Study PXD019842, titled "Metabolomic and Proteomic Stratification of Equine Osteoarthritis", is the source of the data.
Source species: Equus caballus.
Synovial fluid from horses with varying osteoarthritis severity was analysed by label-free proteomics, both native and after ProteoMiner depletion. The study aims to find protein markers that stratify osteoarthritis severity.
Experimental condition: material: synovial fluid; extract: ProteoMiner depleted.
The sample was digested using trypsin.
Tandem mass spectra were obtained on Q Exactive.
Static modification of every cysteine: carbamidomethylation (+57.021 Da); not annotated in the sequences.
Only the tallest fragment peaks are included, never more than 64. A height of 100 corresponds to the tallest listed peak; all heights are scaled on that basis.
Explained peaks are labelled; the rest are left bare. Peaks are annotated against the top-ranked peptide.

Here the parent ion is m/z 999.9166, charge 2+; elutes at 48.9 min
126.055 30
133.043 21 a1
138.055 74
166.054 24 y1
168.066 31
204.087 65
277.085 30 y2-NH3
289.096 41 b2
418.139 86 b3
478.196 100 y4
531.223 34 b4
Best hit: CQEILSVDCSTNNPSQM(ox)
ID confidence: fairly high, 90%
Runners-up: none in contention
Formula: C77H127N23O33S3; Precursor error: +2.9 ppm; Share of listed intensity explained: 63%; Organism: Equus caballus; Precursor neutral mass: 1997.819 Da; Specificity: one end was not made by the enzyme